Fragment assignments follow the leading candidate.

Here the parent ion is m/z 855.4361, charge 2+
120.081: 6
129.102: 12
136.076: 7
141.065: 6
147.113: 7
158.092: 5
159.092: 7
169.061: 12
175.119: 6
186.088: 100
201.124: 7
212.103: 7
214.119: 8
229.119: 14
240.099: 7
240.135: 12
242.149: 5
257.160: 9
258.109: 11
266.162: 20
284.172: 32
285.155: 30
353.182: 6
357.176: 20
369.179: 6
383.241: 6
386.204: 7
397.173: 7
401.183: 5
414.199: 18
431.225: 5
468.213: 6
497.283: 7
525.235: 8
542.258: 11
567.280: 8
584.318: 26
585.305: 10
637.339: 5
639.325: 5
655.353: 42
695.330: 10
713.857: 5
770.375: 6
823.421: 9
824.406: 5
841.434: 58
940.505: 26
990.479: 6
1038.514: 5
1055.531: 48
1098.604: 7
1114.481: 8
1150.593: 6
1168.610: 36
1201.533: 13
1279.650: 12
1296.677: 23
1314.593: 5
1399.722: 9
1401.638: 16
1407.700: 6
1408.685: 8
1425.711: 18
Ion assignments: 147.113 y1; 284.172 y2; 383.241 y3; 497.283 y4; 584.318 y5; 841.434 y7; 940.505 y8; 1168.610 y10; 1296.677 y11; 1425.711 y12; 186.088 b2; 285.155 b3; 414.199 b4; 542.258 b5; 655.353 b6; 770.375 b7; 1055.531 b9; 129.102 y1-H2O; 266.162 y2-H2O; 567.280 y5-NH3; 823.421 y7-H2O; 824.406 y7-NH3; 1038.514 y9-NH3; 1150.593 y10-H2O; 1279.650 y11-NH3; 1407.700 y12-H2O; 169.061 b2-NH3; 397.173 b4-NH3; 525.235 b5-NH3; 637.339 b6-H2O; 1408.685 b13-H2O; 158.092 a2; 257.160 a3; 386.204 a4; 201.124 int(VE-CO); 214.119 int(NV); 229.119 int(VE); 240.099 int(EQ-H2O); 242.149 int(QL); 258.109 int(EQ); 357.176 int(VEQ); 401.183 int(DVW); 159.092 imm W
Candidates, best first:
- ANVEQLDVWASNVHK | near certain
Calculated monoisotopic mass: 1708.8533 Da; Backbone bonds with an ion: 13 of 14; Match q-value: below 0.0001; Neutral mass: 1708.858 Da; Stretches of unproven order: A1-N2

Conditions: The digesting enzyme was trypsin. Fragmentation technique: HCD.